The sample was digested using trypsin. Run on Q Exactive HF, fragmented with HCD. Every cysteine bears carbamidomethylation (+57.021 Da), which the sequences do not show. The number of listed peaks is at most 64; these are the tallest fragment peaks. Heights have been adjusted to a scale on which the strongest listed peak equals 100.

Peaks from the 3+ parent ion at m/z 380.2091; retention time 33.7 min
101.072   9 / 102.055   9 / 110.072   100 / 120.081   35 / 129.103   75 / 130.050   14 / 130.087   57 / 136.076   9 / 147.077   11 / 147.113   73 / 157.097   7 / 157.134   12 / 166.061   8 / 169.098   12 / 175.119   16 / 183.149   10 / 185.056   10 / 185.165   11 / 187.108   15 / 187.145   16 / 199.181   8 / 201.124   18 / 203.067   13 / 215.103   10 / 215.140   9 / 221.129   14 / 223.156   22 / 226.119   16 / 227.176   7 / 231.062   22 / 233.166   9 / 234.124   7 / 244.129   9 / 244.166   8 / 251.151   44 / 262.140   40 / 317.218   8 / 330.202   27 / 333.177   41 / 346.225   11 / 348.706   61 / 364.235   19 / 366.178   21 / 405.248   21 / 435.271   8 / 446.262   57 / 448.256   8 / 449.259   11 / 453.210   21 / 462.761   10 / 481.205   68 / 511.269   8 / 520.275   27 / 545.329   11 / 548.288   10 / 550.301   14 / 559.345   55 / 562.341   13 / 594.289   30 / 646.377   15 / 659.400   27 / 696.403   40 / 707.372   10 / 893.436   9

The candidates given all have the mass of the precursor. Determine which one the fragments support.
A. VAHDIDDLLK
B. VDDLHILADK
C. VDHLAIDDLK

Candidate B: VDDLHILADK. The number of matched b and y ions is 3 for A, 11 for B and 4 for C.

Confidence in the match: 0.99
Peak identities: 147.113 y1; 262.140 y2; 333.177 y3; 446.262 y4; 559.345 y5; 696.403 y6; 348.706 y6 2+; 405.248 y7 2+; 462.761 y8 2+; 520.275 y9 2+; 215.103 b2; 129.103 y1-H2O; 130.087 y1-NH3; 244.129 y2-H2O; 511.269 y9-H2O 2+; 187.108 a2; 199.181 int(IL-CO); 203.067 int(DD-CO); 223.156 int(LH-CO); 227.176 int(IL); 231.062 int(DD); 251.151 int(LH); 364.235 int(LHI); 366.178 int(DLH); 435.271 int(HILA); 481.205 int(DDLH); 110.072 imm H